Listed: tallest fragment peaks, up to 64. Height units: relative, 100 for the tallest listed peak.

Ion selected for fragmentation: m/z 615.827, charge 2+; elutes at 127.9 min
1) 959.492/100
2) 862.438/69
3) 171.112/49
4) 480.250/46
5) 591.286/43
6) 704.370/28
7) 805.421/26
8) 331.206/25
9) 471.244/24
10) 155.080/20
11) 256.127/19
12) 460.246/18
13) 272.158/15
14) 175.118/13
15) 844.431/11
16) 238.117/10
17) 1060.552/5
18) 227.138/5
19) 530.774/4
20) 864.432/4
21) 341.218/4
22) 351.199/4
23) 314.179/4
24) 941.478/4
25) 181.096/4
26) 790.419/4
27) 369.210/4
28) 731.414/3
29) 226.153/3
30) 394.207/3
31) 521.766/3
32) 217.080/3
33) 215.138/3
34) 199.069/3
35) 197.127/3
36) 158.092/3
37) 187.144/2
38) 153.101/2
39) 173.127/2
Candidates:
  GITPGTLMEGVR (prob. 99%)
Mods: none
Elemental formula: C52H91N15O17S
Share of listed intensity explained: 94%
Cleavage: one end was not made by the enzyme
Order not shown by the fragments: G1-I2, G10-V11
Peak assignments: 153.101 [b2-18], 155.080 [PG internal], 158.092 [y1-17], 171.112 [b2], 175.118 [y1], 187.144 [IT-28 internal], 197.127 [IT-18 internal], 215.138 [IT internal], 238.117 [TPG-18 internal], 256.127 [TPG internal], 272.158 [b3], 314.179 [y3-17], 331.206 [y3], 341.218 [a4], 351.199 [b4-18], 369.210 [b4], 394.207 [y7-18^2], 460.246 [y4], 471.244 [y9-18^2], 480.250 [y9^2], 521.766 [y10-18^2], 530.774 [y10^2], 591.286 [y5], 704.370 [y6], 805.421 [y7], 844.431 [y8-18], 862.438 [y8], 941.478 [y9-18], 959.492 [y9]

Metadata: Experimental condition: organism: Trichodesmium; material: colonies of mixed morphology; setting: open ocean surface, subtropical Atlantic; extract: SDS protein extract, tryptic digest. Cleavage enzyme: trypsin. Spectra from Q Exactive HF.